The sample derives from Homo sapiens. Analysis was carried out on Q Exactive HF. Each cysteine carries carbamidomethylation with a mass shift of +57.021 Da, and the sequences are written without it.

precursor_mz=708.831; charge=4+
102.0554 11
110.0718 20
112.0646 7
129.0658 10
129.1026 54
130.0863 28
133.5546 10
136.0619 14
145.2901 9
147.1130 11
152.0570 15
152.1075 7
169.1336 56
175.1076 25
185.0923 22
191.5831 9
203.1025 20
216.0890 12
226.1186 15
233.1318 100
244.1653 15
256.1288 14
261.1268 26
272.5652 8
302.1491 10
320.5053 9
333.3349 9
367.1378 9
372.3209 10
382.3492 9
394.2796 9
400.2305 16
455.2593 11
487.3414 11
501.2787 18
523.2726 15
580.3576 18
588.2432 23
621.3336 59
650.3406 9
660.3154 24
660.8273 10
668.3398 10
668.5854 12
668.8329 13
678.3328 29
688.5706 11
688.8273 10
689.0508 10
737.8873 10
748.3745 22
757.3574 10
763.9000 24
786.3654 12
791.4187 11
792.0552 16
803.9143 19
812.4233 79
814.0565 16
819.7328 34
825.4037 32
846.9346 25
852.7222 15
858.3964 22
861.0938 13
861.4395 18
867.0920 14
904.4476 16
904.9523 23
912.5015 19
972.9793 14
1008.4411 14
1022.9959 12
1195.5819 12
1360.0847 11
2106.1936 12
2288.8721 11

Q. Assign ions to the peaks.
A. 147.11 [y1 +K], 523.27 [y5], 621.33 [y11(2+)], 763.90 [y14(2+) +PST], 812.42 [y15(2+) +P], 757.36 [y20(3+)], 786.37 [y21(3+) +S], 261.13 [b2 +M(ox)I], 129.10 [y1-18], 130.09 [y1-17], 203.10 [y4-17(2+)], 803.91 [y15-17(2+)], 846.93 [y16-98(2+)], 904.45 [y17-98(2+)], 972.98 [y18-98(2+)], 233.13 [a2], 367.14 [internal-NHD], 110.07 [H immonium], 904.95 [y17-98(2+) isotope]

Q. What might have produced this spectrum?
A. M(ox)ITNSLNHDS(ph)PPSTPPRRPDTSTSK (confident)

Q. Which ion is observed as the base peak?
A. m/z 233.1318 corresponds to a2, i.e. the first 2 residues (MI), charge 1+, minus CO.

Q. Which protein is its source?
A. Uncharacterized protein C19orf47 (C19orf47, Q8N9M1), residues 142 to 166.

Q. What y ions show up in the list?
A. y1, y5, y11, y14, y15, y20 and y21.